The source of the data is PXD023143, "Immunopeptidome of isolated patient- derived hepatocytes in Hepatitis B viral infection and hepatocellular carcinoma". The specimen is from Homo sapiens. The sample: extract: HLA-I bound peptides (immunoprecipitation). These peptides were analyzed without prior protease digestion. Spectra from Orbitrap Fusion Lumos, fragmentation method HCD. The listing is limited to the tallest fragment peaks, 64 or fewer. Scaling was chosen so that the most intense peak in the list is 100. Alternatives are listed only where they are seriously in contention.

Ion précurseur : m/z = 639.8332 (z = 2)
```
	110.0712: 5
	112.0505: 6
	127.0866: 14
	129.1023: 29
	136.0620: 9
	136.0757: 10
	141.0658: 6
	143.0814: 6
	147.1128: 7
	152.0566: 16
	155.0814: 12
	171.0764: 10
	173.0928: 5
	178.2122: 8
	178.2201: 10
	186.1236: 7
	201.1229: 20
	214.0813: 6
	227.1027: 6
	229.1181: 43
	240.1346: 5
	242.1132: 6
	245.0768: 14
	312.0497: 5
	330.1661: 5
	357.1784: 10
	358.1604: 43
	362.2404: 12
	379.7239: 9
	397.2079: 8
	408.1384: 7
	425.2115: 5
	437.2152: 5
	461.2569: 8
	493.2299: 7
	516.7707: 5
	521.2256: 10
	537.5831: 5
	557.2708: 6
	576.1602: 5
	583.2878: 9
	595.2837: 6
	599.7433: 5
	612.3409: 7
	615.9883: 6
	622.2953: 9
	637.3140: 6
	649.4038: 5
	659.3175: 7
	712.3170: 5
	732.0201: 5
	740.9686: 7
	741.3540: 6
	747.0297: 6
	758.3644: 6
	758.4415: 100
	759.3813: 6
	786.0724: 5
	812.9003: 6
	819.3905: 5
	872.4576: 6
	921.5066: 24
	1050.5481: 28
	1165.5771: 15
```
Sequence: LDEYPEAVSKK
ID confidence: firm
Next best: -
PTMs: none | Explained intensity: 60% | Organism: Homo sapiens | Precursor neutral mass: 1277.652 Da | Stretches of unproven order: P5-V8, S9-K10
Identified fragments: [(147.11, "y1"), (362.24, "y3"), (758.44, "y7"), (379.72, "y7(2+)"), (921.51, "y8"), (461.26, "y8(2+)"), (1050.55, "y9"), (1165.58, "y10"), (583.29, "y10(2+)"), (229.12, "b2"), (358.16, "b3"), (521.23, "b4"), (129.10, "y1-H2O"), (516.77, "y9-H2O(2+)"), (201.12, "a2"), (330.17, "a3"), (493.23, "a4"), (227.10, "PE internal"), (245.08, "DE internal"), (397.21, "PEAV internal"), (408.14, "DEY internal"), (136.08, "imm Y")]